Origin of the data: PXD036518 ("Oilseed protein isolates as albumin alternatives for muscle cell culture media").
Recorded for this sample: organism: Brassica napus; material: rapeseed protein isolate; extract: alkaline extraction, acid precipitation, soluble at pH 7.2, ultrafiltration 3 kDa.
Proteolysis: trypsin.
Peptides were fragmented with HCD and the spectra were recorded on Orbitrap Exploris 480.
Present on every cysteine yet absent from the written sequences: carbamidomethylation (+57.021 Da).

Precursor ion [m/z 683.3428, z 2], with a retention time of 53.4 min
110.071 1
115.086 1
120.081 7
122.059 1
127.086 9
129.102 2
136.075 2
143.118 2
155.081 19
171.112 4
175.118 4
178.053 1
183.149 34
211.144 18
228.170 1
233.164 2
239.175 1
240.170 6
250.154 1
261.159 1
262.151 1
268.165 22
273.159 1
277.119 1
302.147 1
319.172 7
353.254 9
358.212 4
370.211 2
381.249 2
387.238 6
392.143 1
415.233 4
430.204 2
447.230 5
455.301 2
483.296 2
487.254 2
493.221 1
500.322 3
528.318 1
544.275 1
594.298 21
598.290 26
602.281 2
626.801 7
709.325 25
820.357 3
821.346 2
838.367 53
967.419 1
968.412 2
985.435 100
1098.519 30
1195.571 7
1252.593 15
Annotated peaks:
- y(1), 175.118
- y(2), 262.151
- y(3), 319.172
- y(4), 447.230
- y(5), 594.298
- y(6), 709.325
- y(7), 838.367
- y(8), 985.435
- y(8)^2+, 493.221
- y(9), 1098.519
- y(10), 1195.571
- y(10)^2+, 598.290
- y(11), 1252.593
- y(11)^2+, 626.801
- b(2), 171.112
- b(3), 268.165
- b(4), 381.249
- b(5), 528.318
- y(3)-17, 302.147
- y(4)-17, 430.204
- y(7)-18, 820.357
- y(7)-17, 821.346
- y(8)-18, 967.419
- y(8)-17, 968.412
- b(3)-18, 250.154
- a(2), 143.118
- a(3), 240.170
- a(4), 353.254
- a(5), 500.322
- int GP-28, 127.086
- int GP, 155.081
- int PL-28, 183.149
- int PL, 211.144
- int LF-28, 233.164
- int LF, 261.159
- int FE, 277.119
- int PLF, 358.212
- int FED, 392.143
- int GPLF, 415.233
- int PLFE, 487.254
- int PLFED, 602.281
- F immonium, 120.081
Interpretation: IGPLFEDFQGSR 0.99
Elemental formula: C62H92N16O19; Error: -1.0 ppm; Matched intensity: 95%; Bonds covered: 11 of 11; Precursor neutral mass: 1364.671 Da; Order not shown by the fragments: none